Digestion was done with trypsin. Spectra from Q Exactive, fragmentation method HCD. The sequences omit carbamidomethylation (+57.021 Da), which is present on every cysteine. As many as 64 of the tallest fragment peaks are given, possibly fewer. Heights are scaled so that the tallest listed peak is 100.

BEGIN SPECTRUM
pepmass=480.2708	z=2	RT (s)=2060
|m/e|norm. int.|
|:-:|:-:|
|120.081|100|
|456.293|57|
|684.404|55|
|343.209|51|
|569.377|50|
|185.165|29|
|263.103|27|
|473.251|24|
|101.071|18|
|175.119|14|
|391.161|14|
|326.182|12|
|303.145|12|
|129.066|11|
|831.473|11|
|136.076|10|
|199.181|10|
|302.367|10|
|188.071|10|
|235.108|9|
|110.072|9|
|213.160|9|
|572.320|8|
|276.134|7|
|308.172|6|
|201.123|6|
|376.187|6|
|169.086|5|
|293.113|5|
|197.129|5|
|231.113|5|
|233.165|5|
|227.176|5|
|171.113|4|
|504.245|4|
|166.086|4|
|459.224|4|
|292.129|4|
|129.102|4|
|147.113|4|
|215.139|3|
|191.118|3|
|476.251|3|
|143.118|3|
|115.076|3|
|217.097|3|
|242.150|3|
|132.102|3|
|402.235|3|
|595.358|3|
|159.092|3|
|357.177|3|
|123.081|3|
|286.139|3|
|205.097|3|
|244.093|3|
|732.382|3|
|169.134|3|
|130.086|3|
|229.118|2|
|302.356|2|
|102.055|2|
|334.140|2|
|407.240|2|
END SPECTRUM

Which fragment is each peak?
| m/z | ion |
|---|---|
| 175.12 | y1 +R |
| 343.21 | y3 +PA |
| 456.29 | y4 +L |
| 569.38 | y5 +I |
| 684.40 | y6 +D |
| 831.47 | y7 +F |
| 129.07 | b2 +GA |
| 276.13 | b3 +F |
| 391.16 | b4 +D |
| 504.25 | b5 +I |
| 326.18 | y3-NH3 |
| 101.07 | a2 |
| 476.25 | a5 |
| 199.18 | int. IL-CO |
| 201.12 | int. DI-CO |
| 227.18 | int. IL |
| 229.12 | int. DI |
| 235.11 | int. FD-CO |
| 263.10 | int. FD |
| 334.14 | int. AFD |
| 376.19 | int. FDI |
| 120.08 | F immonium |

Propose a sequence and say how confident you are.
GAFDILPAR
Estimated confidence: firm

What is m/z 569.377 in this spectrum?
The peak at m/z 569.377 is y5: the last 5 residues (ILPAR), charge 1+.

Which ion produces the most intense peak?
m/z 120.081 is due to F immonium, that is, the immonium ion of phenylalanine.

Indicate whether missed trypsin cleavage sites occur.
Missed cleavages: none.

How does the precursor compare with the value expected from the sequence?
The error is +3.6 ppm, given a calculated m/z of 480.2691.